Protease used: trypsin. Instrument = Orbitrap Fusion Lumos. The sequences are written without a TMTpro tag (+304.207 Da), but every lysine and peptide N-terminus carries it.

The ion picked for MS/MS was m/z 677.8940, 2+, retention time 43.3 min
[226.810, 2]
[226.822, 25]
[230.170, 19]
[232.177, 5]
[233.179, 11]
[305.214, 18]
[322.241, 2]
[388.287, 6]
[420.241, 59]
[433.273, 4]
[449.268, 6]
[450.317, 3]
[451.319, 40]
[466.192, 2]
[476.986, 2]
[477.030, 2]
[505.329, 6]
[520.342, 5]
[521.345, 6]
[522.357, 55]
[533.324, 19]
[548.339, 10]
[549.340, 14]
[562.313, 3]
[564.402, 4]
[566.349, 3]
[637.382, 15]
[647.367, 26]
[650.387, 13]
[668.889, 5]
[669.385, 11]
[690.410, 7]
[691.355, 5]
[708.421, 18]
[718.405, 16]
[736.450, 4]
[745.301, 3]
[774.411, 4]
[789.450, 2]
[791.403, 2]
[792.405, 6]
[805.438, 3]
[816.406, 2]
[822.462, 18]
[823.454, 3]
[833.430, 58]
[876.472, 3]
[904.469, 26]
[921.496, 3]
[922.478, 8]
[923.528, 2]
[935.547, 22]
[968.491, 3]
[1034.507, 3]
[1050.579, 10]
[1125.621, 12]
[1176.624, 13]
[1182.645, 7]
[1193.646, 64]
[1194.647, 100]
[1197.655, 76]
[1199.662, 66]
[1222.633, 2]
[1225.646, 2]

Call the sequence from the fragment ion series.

With a charge of 2+, the precursor at m/z 677.8940 amounts to 1353.773 Da as a neutral molecule.

y series, read from the C-terminus, beginning at water plus a proton (19.018):
y1 451.319: +432.301 = K(+304.21)
y2 522.357: +71.038 = A
y3 637.382: +115.025 = D
y4 708.421: +71.039 = A
y5 822.462: +114.041 = N
y6 935.547: +113.085 = L/I
Last y ion to whole peptide (MH+): 419.23 = perhaps D, after taking off the terminal +304.21

b ions: N-terminus first, starting mass one proton (1.007):
b1 420.241: +419.234 = perhaps D, after taking off the terminal +304.21
b2 533.324: +113.083 = L/I
b3 647.367: +114.043 = N
b4 718.405: +71.038 = A
b5 833.430: +115.025 = D
b6 904.469: +71.039 = A
From: last b ion; to: whole peptide (MH+ - H2O); difference: 432.30 = K(+304.21)

Result: (419.234 Da)LNADAK, incomplete where a mass is shown. Any L could be I.

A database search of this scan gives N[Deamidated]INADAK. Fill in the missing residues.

419.234 Da is [TMTpro]-N[Deamidated], whose residues add up to 419.234.
Its calculated mass is 1353.775 Da, and the precursor gives 1353.773.

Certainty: secure, 99%
Identified fragments: 305.214 -> whole tag | 420.241 -> b1 | 451.319 -> y1 | 505.329 -> a2 | 522.357 -> y2 | 533.324 -> b2 | 637.382 -> y3 | 647.367 -> b3 | 668.889 -> parent-H2O^2 | 669.385 -> parent-NH3^2 | 690.410 -> y4-H2O | 708.421 -> y4 | 718.405 -> b4 | 805.438 -> y5-NH3 | 816.406 -> b5-NH3 | 822.462 -> y5 | 833.430 -> b5 | 876.472 -> a6 | 904.469 -> b6 | 935.547 -> y6